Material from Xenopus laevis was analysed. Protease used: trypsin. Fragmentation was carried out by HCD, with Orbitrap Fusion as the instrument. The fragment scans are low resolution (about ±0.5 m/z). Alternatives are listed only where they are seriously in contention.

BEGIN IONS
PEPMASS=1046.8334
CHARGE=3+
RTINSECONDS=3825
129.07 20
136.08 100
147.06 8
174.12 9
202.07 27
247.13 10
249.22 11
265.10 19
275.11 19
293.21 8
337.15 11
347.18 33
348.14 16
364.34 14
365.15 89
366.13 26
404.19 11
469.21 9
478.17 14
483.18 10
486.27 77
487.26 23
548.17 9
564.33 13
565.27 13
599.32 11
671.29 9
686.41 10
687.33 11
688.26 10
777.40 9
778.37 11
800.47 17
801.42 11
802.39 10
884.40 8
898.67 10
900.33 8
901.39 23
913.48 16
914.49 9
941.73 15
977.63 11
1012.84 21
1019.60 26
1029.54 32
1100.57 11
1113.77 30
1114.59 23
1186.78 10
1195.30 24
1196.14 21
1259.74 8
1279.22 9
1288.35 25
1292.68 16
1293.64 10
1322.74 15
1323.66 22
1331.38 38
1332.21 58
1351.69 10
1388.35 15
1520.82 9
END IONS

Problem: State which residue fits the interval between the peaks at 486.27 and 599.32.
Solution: Peak-to-peak difference 113.05; matches leucine or isoleucine (L/I), residue mass 113.08.

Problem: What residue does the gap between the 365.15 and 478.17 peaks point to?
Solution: A difference of 113.02 is observed; it matches leucine or isoleucine (L/I), residue mass 113.08.

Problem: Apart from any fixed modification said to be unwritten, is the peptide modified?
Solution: No reportable modification.

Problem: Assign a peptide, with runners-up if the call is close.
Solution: NSYISGQYSDAASFQNLNQHLNSLPNGAK, near certain

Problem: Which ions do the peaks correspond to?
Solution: 129.07: y1-H2O; 136.08: immonium Y; 147.06: y1; 174.12: a2; 202.07: b2; 275.11: y3; 337.15: a3; 347.18: b3-H2O; 365.15: b3; 366.13: b3 M+1; 469.21: y5-NH3; 478.17: b4; 486.27: y5; 487.26: y5 M+1; 548.17: b5-NH3; 565.27: b5; 599.32: y6; 686.41: y7; 800.47: y8; 801.42: y8 M+1; 913.48: y9; 914.49: y9 M+1; 941.73: y17++; 1012.84: y19++; 1113.77: y21++ or b20++; 1195.30: y22++; 1292.68: y12; 1293.64: y12 M+1; 1331.38: y25++

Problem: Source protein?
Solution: Glucose-6-phosphate 1-dehydrogenase (g6pd.L, A0A8J1LEI1), residues 118 to 146.

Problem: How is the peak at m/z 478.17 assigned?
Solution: Identity of m/z 478.17: b4 - the first 4 residues (NSYI), charge 1+.